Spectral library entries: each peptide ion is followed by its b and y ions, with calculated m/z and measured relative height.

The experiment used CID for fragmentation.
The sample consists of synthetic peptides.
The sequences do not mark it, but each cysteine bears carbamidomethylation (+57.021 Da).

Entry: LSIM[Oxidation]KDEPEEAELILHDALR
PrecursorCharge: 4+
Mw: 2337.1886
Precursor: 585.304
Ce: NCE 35
mz_array: [175.119, 180.124, 201.123, 237.637, 242.142, 288.203, 295.173, 306.167, 314.207, 317.531, 352.686, 359.240, 360.545, 362.709, 384.224, 417.207, 419.251, 427.238, 461.243, 465.734, 470.253, 474.267, 475.793, 530.255, 540.314, 545.618, 575.833, 589.338, 594.776, 611.326, 622.317, 626.658, 630.295, 640.354, 660.659, 684.338, 694.816, 704.365, 704.875, 724.410, 742.375, 751.358, 753.402, 807.900, 817.923, 833.407, 837.494, 864.442, 875.436, 930.460, 932.972, 939.484, 950.578, 990.485, 1013.002, 1026.004, 1059.503, 1069.544, 1079.621, 1082.546, 1150.658, 1188.545, 1259.582, 1279.700, 1388.625, 1501.709, 1614.793]
intensity_array: [1, 1, 6, 1, 1, 1, 1, 6, 1, 1, 1, 6, 1, 5, 1, 7, 8, 2, 5, 4, 3, 9, 9, 7, 11, 1, 19, 1, 5, 11, 5, 8, 4, 28, 1, 1, 6, 2, 11, 14, 100, 6, 46, 1, 3, 28, 4, 1, 5, 1, 1, 4, 2, 1, 1, 1, 2, 1, 1, 1, 1, 1, 1, 1, 1, 1, 1]
annotation: ["y1", "y3^2+", "b2", "y4^2+", "y6^3+", "y2", "b5^2+", "y5^2+", "b3", "y8^3+", "b6^2+", "y3", "y9^3+", "y6^2+", "y10^3+", "b7^2+", "y7^2+", "y11^3+", "b4", "b8^2+", "y12^3+", "y4", "y8^2+", "b9^2+", "y9^2+", "y14^3+", "y10^2+", "b5", "b10^2+", "y5", "b16^3+", "y16^3+", "b11^2+", "y11^2+", "b17^3+", "b18^3+", "b12^2+", "b6", "y12^2+", "y6", "y19^3+", "b13^2+", "y13^2+", "b14^2+", "y14^2+", "b7", "y7", "b15^2+", "y15^2+", "b8", "b16^2+", "y16^2+", "y8", "b17^2+", "y17^2+", "b18^2+", "b9", "y18^2+", "y9", "b19^2+", "y10", "b10", "b11", "y11", "b12", "b13", "b14"]

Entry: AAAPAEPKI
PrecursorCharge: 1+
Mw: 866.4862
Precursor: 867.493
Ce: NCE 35
mz_array: [260.197, 311.171, 357.250, 382.208, 486.292, 511.251, 557.329, 608.304, 654.382, 725.419, 736.399, 796.456]
intensity_array: [1, 1, 59, 1, 3, 38, 1, 1, 100, 28, 4, 2]
annotation: ["y2", "b4", "y3", "b5", "y4", "b6", "y5", "b7", "y6", "y7", "b8", "y8"]

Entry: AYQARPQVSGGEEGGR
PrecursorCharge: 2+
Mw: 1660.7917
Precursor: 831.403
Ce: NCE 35
mz_array: [235.108, 289.162, 363.166, 418.204, 424.199, 434.203, 536.755, 547.247, 558.283, 590.305, 604.269, 614.805, 650.324, 661.290, 687.326, 687.357, 714.353, 744.347, 748.322, 795.885, 815.416, 847.390, 914.484, 975.449, 1001.516, 1058.538, 1072.502, 1115.559, 1228.603, 1244.602, 1299.640, 1373.644, 1430.666, 1487.687]
intensity_array: [1, 15, 5, 16, 1, 5, 2, 2, 1, 34, 3, 4, 5, 10, 3, 3, 5, 1, 15, 6, 6, 5, 11, 3, 7, 6, 100, 6, 1, 36, 1, 32, 3, 9]
annotation: ["b2", "y3", "b3", "y4", "y9^2+", "b4", "y11^2+", "y5", "b11^2+", "b5", "y6", "y12^2+", "y13^2+", "y7", "b13^2+", "b6", "y14^2+", "b15^2+", "y8", "y15^2+", "b7", "y9", "b8", "y10", "b9", "b10", "y11", "b11", "y12", "b12", "y13", "b13", "b14", "b15"]